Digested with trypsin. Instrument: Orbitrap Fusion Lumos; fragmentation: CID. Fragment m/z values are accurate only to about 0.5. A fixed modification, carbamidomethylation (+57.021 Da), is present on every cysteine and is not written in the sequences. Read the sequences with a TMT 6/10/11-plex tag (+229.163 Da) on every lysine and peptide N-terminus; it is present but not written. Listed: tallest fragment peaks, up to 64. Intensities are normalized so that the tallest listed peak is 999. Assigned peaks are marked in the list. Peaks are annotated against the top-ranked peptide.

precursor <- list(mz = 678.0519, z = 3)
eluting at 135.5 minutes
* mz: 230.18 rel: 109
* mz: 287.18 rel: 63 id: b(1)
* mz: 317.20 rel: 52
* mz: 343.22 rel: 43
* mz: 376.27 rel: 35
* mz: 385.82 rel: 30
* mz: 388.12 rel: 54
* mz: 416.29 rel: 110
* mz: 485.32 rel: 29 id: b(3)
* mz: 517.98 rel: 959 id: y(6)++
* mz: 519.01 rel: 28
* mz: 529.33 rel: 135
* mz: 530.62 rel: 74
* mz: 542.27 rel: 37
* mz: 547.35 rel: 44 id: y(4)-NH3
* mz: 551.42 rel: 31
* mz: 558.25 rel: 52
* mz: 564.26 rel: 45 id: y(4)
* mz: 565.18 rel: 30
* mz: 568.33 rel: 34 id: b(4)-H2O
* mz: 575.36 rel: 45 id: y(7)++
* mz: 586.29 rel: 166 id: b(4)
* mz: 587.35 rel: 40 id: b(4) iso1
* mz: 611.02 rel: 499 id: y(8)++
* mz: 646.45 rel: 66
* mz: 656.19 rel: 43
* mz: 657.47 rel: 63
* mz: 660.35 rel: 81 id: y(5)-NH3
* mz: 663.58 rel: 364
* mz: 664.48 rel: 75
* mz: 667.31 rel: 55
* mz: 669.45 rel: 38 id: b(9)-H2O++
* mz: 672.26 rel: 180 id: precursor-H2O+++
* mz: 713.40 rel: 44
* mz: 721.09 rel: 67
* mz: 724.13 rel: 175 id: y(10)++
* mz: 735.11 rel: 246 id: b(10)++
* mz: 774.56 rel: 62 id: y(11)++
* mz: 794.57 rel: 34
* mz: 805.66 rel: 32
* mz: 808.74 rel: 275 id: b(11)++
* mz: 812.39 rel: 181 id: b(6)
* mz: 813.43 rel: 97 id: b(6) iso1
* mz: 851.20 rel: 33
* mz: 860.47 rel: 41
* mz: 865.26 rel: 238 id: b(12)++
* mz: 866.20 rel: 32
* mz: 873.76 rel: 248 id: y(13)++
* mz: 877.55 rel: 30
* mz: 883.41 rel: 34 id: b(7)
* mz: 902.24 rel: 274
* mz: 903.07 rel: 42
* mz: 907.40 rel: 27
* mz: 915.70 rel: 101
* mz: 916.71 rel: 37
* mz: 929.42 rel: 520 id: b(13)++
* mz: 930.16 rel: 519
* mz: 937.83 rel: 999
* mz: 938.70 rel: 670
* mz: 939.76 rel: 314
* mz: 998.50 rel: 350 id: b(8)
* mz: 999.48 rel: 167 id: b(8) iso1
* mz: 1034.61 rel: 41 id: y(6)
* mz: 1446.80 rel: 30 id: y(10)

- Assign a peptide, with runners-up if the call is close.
  GPTTPEADKIFLER
Match confidence: near certain, 99%

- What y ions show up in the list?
  y4, y6, y7, y8, y10, y11 and y13.

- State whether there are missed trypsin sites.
  The number of missed sites is 1: after K9.